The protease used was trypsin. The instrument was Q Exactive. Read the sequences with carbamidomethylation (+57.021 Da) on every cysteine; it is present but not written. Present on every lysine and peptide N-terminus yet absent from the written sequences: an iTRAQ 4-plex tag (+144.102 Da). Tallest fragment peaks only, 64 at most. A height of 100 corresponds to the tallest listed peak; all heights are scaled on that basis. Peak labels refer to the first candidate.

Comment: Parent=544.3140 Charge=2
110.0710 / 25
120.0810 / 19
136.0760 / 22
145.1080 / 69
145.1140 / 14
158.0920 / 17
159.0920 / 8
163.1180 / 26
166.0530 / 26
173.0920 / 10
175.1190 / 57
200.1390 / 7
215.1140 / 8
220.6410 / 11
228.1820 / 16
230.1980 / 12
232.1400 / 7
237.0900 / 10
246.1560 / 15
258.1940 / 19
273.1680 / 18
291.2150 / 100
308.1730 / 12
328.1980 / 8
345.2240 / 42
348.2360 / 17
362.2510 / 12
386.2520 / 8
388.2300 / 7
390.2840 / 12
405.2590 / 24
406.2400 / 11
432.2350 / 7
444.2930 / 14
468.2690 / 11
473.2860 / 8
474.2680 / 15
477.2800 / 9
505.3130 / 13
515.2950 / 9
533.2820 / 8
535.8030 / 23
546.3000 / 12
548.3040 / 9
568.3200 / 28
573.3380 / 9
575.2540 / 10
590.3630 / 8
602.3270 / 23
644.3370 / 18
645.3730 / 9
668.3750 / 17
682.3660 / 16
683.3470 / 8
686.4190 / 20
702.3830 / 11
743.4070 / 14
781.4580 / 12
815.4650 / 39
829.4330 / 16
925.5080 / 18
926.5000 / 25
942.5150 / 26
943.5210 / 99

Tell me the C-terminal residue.
Arginine, i.e. R.

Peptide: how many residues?
It has 8 residues.

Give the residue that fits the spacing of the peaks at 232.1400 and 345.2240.
Observed difference: 113.0840. Matching residue: leucine or isoleucine (L/I). Residue mass: 113.0841.

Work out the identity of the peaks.
y1: 175.1190
y2: 232.1400
y3: 345.2240
y4: 444.2930
y5: 573.3380
y6: 686.4190
y7: 815.4650
b1: 273.1680
b3: 515.2950
b4: 644.3370
b5: 743.4070
y1-NH3: 158.0920
y2-NH3: 215.1140
y3-NH3: 328.1980
p-NH3++: 535.8030
whole tag: 145.1080

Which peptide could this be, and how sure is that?
1. QELEVLGR | 0.99